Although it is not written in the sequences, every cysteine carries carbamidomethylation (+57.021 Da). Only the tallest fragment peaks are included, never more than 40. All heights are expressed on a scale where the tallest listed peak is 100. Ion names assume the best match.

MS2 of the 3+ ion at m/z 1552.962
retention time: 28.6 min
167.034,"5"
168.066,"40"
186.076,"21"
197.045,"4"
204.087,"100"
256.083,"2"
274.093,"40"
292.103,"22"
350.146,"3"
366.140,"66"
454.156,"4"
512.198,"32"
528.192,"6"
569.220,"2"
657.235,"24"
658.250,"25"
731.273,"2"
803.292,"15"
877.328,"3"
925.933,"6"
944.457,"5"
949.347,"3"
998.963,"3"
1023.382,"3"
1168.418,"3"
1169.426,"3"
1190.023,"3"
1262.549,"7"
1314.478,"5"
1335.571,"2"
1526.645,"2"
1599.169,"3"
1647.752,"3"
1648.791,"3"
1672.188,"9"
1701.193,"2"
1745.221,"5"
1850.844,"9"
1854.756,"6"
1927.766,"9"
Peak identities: none
Match: not identified

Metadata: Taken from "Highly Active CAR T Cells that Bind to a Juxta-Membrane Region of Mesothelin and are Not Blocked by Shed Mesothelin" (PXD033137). Derived from Homo sapiens. Recorded for this sample: extract: anti-MSLN affinity-purified shed MSLN, trypsin digest; fraction: fraction 3. Digestion: trypsin. Which instrument? Orbitrap Fusion.